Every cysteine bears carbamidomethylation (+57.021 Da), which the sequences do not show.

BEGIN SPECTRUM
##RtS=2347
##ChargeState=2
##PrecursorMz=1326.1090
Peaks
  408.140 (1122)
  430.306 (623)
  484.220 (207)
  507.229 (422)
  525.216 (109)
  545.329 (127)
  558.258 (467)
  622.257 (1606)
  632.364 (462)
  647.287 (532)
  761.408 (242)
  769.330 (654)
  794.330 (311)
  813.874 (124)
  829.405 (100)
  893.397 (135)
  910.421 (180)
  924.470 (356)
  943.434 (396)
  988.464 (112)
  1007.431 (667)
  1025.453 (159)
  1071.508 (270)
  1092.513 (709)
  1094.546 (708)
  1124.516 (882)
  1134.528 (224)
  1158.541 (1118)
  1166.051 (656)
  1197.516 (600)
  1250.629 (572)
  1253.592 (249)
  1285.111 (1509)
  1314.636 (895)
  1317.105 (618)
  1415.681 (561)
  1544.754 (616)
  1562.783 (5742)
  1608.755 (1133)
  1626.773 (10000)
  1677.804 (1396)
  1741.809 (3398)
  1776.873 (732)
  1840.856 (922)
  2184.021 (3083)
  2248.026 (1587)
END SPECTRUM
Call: QQFPYM(ox)VDPNTGVSM(ox)YESDGIIK (high)
Matched intensity: 85%
Stretches of unproven order: Q1-F3, P4-M6, P9-N10, G12-V13, G20-K23
Identified fragments: y15 = 1626.773, y15-CH4SO = 1562.783, y16 = 1741.809, y20-CH4SO = 2184.021, int PYM(ox)VD = 622.257, y20 = 2248.026, y16-CH4SO = 1677.804, y15-H2O = 1608.755, y10 = 1158.541, y17 = 1840.856, y12 = 1314.636, y20++ = 1124.516, y17-CH4SO = 1776.873, y20-CH4SO++ = 1092.513, y10-CH4SO = 1094.546, b8-H2O = 1007.431, y4 = 430.306, precursor-H2O++ = 1317.105, y12-CH4SO = 1250.629, y13 = 1415.681, b5-NH3 = 647.287, y6 = 632.364, int PYM(ox)V = 507.229, y8 = 924.470, b6-NH3 = 794.330, y9 = 1071.508, y7 = 761.408, b4-NH3 = 484.220, b7 = 910.421, b8 = 1025.453, b7-NH3 = 893.397, y5 = 545.329

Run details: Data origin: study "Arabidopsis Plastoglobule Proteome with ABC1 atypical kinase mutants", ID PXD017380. This sample is of Arabidopsis thaliana origin. Conditions of this sample: strain: Col-0; time: 2.5 weeks growth; medium: soil, 16 hour photoperiod. Proteins were cut into peptides with trypsin. Tandem mass spectra were obtained on Q Exactive.